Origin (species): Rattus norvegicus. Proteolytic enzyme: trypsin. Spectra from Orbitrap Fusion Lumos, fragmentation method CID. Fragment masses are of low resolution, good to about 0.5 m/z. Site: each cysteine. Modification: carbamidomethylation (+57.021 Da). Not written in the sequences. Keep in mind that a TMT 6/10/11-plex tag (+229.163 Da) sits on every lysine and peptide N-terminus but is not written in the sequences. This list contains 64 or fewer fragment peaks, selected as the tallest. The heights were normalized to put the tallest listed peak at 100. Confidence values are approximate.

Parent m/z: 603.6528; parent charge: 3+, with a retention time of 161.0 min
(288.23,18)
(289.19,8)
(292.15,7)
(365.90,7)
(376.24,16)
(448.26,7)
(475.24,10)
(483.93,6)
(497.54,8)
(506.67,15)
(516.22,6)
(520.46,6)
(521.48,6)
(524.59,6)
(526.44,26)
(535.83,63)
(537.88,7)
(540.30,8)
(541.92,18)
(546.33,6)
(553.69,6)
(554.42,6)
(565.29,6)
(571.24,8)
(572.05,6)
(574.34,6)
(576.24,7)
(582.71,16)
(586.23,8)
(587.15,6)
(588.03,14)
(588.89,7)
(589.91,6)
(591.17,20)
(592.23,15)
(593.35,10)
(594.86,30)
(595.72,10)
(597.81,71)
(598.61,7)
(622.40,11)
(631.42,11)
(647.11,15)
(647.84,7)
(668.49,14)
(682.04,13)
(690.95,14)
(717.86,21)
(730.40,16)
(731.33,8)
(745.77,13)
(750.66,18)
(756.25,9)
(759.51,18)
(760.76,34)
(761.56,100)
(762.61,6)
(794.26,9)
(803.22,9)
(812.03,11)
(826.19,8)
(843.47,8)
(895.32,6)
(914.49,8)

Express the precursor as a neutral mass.
From (m/z − 1.00728) × 3 we get 1807.937 Da.

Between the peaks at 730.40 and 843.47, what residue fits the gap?
A gap of 113.07 fits leucine or isoleucine (L/I), residue mass 113.08.

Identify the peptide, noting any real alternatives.
SLSNVIAHEISHSW
Estimated confidence: firm

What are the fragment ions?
{"292.15": "y2", "516.22": "y4", "895.32": "y7", "448.26": "y7²⁺", "483.93": "y8²⁺", "540.30": "y9²⁺", "647.11": "y11²⁺", "631.42": "b4", "730.40": "b5", "843.47": "b6", "914.49": "b7", "526.44": "b8²⁺", "591.17": "b9²⁺", "759.51": "b12²⁺", "803.22": "b13²⁺", "535.83": "b13³⁺", "750.66": "b12-H2O²⁺", "597.81": "parent-H2O³⁺", "731.33": "b5 M+1"}

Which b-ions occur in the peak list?
b4, b5, b6, b7, b8, b9, b12 and b13.

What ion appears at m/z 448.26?
m/z 448.26 = y7²⁺; the last 7 residues (HEISHSW), charge 2+.

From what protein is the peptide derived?
Leukotriene A-4 hydrolase (Lta4h, P30349), residues 289 to 302.

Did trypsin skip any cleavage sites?
The peptide contains none.